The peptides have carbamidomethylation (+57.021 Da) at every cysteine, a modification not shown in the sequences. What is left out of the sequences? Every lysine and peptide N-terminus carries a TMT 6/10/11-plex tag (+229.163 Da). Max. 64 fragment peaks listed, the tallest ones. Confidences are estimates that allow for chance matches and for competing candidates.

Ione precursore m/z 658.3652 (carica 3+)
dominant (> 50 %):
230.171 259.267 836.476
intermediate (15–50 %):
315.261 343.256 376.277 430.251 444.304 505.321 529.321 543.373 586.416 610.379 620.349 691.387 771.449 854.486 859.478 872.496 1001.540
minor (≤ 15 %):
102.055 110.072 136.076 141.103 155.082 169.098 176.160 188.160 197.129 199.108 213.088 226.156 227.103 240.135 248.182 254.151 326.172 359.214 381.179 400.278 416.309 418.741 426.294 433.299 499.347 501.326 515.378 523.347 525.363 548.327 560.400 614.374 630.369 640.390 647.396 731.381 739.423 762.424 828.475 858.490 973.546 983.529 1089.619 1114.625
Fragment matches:
230.171,intact tag
1001.540,b7
505.321,y2
854.486,b6-H2O
859.478,y6
529.321,b3
376.277,y1
771.449,b5
872.496,b6
620.349,y3
691.387,y4
430.251,b2
983.529,b7-H2O
762.424,y5
359.214,b1
973.546,a7
102.055,imm(E)
501.326,a3
240.135,internal PAA
1114.625,b8
Sequences that fit: {"EAVEITEIPAAN(deam)EK": "very high"}
PTMs: deamidation on N12 | Calculated monoisotopic mass: 1972.0770 Da | Mass error: -1.7 ppm | Intensity explained: 44% | From protein: S-ribosylhomocysteine lyase (luxS, O34667) | Neutral mass: 1972.074 Da

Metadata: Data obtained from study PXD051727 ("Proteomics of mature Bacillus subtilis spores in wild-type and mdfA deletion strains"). Source organism: Bacillus subtilis PY79. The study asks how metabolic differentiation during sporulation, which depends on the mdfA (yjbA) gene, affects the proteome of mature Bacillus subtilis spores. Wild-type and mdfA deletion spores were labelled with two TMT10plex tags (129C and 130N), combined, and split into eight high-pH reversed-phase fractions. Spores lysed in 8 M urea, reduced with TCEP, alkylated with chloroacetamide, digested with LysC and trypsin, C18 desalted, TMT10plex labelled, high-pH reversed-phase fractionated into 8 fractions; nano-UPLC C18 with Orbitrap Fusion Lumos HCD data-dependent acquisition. The sample: strain: PY79; material: mature spores; extract: high pH reversed-phase peptide fraction; fraction: 1. Cleaved with trypsin.